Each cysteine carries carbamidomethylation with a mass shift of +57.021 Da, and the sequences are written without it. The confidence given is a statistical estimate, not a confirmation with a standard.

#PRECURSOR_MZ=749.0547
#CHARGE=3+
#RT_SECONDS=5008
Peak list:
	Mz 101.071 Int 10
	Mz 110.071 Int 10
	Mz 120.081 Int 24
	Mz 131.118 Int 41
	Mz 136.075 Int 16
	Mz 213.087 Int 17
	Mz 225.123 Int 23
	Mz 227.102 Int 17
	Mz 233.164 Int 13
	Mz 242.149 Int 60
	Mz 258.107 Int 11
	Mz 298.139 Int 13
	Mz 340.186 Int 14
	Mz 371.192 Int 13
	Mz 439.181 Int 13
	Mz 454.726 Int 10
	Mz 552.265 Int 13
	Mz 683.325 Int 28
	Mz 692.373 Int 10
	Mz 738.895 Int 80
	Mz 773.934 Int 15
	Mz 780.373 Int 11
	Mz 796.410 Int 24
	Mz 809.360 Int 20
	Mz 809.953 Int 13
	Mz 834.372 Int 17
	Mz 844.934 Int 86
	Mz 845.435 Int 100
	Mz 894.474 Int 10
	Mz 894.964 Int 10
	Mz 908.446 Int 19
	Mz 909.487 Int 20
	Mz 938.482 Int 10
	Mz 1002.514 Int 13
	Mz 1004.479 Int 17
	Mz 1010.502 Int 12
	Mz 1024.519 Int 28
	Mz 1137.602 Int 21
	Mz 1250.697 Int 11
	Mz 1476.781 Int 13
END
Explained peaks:
y5: 683.325
y6 +I: 796.410
y7 +L: 909.487
y8 +D: 1024.519
y9 +I: 1137.602
y10 +L: 1250.697
y12 +PE: 1476.781
y12²⁺: 738.895
y14²⁺ +PD: 844.934
y15²⁺ +V: 894.474
y17²⁺ +ES: 1002.514
b2 +LQ: 242.149
b3 +E: 371.192
b2-NH3: 225.123
internal PD: 213.087
internal PE: 227.102
internal QE: 258.107
internal PEL: 340.186
internal PDPE: 439.181
internal PDPEL: 552.265
immonium Q: 101.071
immonium Y: 136.075
y14²⁺+i: 845.435
Candidate: LQESVPDPELIDLIYCGRK
Match confidence: 0.99
PTMs: only the fixed ones
Calculated mass: 2244.1460 Da
Explained intensity: 71%
Backbone bonds with an ion: 11 of 18
Source protein: Ubiquitin-like protein 7 (UBL7, Q96S82)
Location: 51-69
Organism: Homo sapiens
Neutral mass: 2244.142 Da

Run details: The origin of the sample is Homo sapiens. Sample details: extract: whole proteome; method: triplex SILAC (light/medium/heavy), basic reversed-phase fractionation, Q Exactive; silac mix: light lenalidomide 1 uM, medium lenalidomide 10 uM, heavy DMSO; fraction: 11. Protein cleavage by trypsin. Fragmentation | HCD.